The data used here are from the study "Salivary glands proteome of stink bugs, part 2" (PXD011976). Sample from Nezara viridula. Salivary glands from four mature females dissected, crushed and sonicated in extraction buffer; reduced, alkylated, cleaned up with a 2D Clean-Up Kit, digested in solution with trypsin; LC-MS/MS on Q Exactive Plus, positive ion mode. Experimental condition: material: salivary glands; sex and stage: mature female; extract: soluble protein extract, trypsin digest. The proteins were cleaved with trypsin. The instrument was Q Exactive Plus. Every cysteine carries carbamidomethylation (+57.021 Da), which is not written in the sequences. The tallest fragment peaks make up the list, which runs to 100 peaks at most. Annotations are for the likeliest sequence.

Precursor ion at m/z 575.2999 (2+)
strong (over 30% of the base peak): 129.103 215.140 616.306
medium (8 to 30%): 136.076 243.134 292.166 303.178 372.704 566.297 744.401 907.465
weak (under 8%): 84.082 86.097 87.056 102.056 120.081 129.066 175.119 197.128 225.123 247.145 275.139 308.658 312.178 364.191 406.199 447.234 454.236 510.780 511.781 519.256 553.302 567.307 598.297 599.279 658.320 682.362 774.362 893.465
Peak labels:
  175.119 y1 +R
  303.178 y2 +Q
  519.256 y4 +SE
  616.306 y5 +P
  308.658 y5^2
  744.401 y6 +K
  372.704 y6^2
  907.465 y7 +Y
  454.236 y7^2
  510.780 y8^2 +I
  243.134 b2 +EI
  406.199 b3 +Y
  598.297 y5-H2O
  599.279 y5-NH3
  364.191 y6-NH3^2
  225.123 b2-H2O
  102.056 a1
  215.140 a2
  566.297 p-H2O^2
  292.166 int(YK)
  84.082 imm K-NH3
  86.097 imm L/I
  136.076 imm Y
Assignment: EIYKPSEQR
Certainty: very high, 99%
PTMs: none
Formula: C50H80N14O17
Calculated mass: 1148.5826 Da
Precursor error: +2.3 ppm
Backbone bonds with an ion: 7 of 8
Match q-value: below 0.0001
Source protein: Large ribosomal subunit protein eL6 (NEZAVI_LOCUS12975, A0A9P0HM39)
Location: 214-222
Order taken from the database: S6-E7